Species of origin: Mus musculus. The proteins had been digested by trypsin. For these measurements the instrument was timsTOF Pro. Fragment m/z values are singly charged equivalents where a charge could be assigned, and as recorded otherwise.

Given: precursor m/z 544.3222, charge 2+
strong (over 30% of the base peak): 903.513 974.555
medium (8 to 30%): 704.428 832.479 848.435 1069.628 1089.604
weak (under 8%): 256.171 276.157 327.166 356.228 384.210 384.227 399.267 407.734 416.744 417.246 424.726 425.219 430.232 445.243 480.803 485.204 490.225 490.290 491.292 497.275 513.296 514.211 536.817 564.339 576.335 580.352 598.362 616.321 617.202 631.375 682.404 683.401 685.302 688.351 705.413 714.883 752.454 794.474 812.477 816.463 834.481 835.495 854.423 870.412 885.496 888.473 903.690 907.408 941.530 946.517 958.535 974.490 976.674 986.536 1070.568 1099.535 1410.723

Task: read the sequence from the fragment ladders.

The precursor appears at m/z 544.3222 with charge 2+; its neutral mass is 1086.630 Da.

y series, C-terminal end first, starting from the mass of water plus a proton (19.018):
y2 276.157: +257.139 = possibly E + K, or R + T
y4 490.290: +214.133 = possibly L/I + T
y(n) 704.428: +214.138 = possibly L/I + T
y(n) 832.479: +128.051 = Q
y(n) 903.513: +71.034 = A
y(n) 974.555: +71.042 = A
Step from the final y ion to the whole peptide (MH+): 113.08 = L/I

Starting from a proton (1.007), the b series reads from the N-terminus:
b(n) 384.227: +383.220 = a gap of unknown composition
b(n) 598.362: +214.135 = possibly L/I + T
b(n) 812.477: +214.115 = possibly D + V, or L/I + T
b(n) 941.530: +129.053 = E
Final b -> MH+ less water: 128.10 = K

Reading, N- to C-terminus: LAAQ[214.135 Da][214.115 Da]EK (unresolved stretches are given as masses). Read L as L or I.

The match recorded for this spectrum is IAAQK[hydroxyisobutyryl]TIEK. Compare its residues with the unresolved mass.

214.135 = K[hydroxyisobutyryl] (calculated 214.132)
214.115 = TI (calculated 214.132)
The peptide's calculated mass is 1086.628 Da.

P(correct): 90%
Fragment annotation: 276.16: y(2); 490.29: y(4); 704.43: y(5); 832.48: y(6); 416.74: y(6)++; 903.51: y(7); 974.56: y(8); 384.23: b(4); 598.36: b(5); 812.48: b(7); 941.53: b(8); 407.73: y(6)-H2O++; 885.50: y(7)-H2O; 580.35: b(5)-H2O; 794.47: b(7)-H2O; 356.23: a(4)